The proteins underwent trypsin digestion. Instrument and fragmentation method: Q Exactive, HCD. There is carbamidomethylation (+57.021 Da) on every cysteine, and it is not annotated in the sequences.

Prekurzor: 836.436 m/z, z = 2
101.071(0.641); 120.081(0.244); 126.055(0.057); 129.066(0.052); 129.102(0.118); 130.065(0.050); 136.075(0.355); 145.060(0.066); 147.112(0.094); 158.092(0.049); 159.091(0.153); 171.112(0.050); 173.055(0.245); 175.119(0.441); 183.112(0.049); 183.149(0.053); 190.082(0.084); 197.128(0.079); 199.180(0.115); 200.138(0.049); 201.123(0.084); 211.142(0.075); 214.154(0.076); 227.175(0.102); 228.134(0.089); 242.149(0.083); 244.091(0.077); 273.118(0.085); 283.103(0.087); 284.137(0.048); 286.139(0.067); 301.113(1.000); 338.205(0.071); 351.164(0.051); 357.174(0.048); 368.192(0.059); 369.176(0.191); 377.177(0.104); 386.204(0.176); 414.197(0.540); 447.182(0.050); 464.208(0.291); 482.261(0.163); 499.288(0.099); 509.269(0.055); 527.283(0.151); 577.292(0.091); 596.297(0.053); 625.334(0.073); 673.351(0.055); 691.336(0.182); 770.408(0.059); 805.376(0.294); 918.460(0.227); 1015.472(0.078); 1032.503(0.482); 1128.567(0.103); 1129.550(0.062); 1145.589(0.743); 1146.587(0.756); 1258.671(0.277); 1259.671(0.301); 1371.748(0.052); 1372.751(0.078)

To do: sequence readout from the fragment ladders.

From precursor m/z 836.436 and charge 2+, the neutral mass comes to 1670.857 Da.

y series, read from the C-terminus, starting from water plus a proton (19.018):
y1 175.119: +156.101 = R
y3 377.177: +202.058 = maybe A + M, or D + S; order not shown
y4 464.208: +87.031 = S
y5 577.292: +113.084 = L/I
y6 691.336: +114.044 = N
y7 805.376: +114.040 = N
y8 918.460: +113.084 = L/I
y9 1032.503: +114.043 = N
y10 1145.589: +113.086 = L/I
y11 1258.671: +113.082 = L/I
y12 1371.748: +113.077 = L/I
Spacing between the final y ion and MH+: 300.12 = maybe H + Y, or N + W; order not shown

In the b series, reading runs from the N-terminus and begins at a proton (1.007):
b2 173.055: +172.048 = maybe D + G; order not shown
b3 301.113: +128.058 = Q
b4 414.197: +113.084 = L/I
b5 527.283: +113.086 = L/I

Sequence with mass gaps: (172.048 Da)QLLLNLNNLS(202.058 Da)R. L = Leu or Ile.

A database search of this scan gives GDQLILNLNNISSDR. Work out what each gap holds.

172.048: GD, 172.048 by calculation
202.058: SD, 202.059 by calculation
Whole peptide: calculated 1670.859 Da, measured 1670.857.

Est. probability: 99%
Peaks accounted for:
ion	m/z
Q immonium	101.071
a2	145.060
y1-NH3	158.092
b2	173.055
y1	175.119
int IS-H2O	183.112
int LI-CO	199.180
int LN-CO	200.138
int IS	201.123
int QL-CO	214.154
int LI	227.175
int LN	228.134
int QL	242.149
int DQ	244.091
a3	273.118
b3-H2O	283.103
b3	301.113
int DQL	357.174
y3	377.177
a4	386.204
b4	414.197
y4-NH3	447.182
y4	464.208
a5	499.288
b5-H2O	509.269
b5	527.283
y5	577.292
y6	691.336
y7	805.376
y8	918.460
y9-NH3	1015.472
y9	1032.503
y10-NH3	1128.567
y10	1145.589
y10 isotope	1146.587
y11	1258.671
y11 isotope	1259.671
y12	1371.748
y12 isotope	1372.751